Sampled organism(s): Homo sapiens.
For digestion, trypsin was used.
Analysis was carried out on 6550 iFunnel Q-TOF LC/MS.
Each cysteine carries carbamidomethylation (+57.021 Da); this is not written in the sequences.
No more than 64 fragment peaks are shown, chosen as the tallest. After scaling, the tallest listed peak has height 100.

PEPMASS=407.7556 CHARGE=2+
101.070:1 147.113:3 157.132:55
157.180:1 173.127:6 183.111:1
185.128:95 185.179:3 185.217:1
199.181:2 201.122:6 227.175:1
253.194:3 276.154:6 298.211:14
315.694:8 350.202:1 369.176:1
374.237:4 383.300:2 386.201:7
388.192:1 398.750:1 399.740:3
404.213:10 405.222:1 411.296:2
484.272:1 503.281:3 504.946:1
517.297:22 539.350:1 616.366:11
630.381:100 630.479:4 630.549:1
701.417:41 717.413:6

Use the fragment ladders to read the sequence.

The precursor at m/z 407.7556 with charge 2+ has a neutral mass of 813.497 Da.

y ladder (C-terminus first), start = water + proton (19.018):
y1 147.113: +128.095 = K
y2 276.154: +129.041 = E
y3 404.213: +128.059 = Q
y4 517.297: +113.084 = L/I
y5 630.381: +113.084 = L/I
y6 701.417: +71.036 = A
MH+ minus the last y ion: 113.09 = L/I

The b ions, taken from the N-terminus, build up from a proton (1.007):
b2 185.128: +184.121 = perhaps A + L/I (order unknown)
b3 298.211: +113.083 = L/I
b4 411.296: +113.085 = L/I
b5 539.350: +128.054 = Q
Step from the final b ion to the whole peptide (MH+ - H2O): 257.14 = perhaps E + K, or R + T (order unknown)

The spectrum matches LALIQEK, whose calculated mass is 813.496 Da. The mass differences alone cannot distinguish L from I.

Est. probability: 0.99
Ion assignments: y5 (630.381) | b2 (185.128) | a2 (157.132) | y6 (701.417) | y4 (517.297) | b3 (298.211) | y3 (404.213) | y5(2+) (315.694) | y3-H2O (386.201) | y2 (276.154) | y1 (147.113) | int(LI-CO) (199.181) | a4 (383.300) | b4 (411.296) | immonium Q (101.070) | b5 (539.350) | int(LIQE) (484.272) | precursor-H2O(2+) (398.750) | int(LI) (227.175)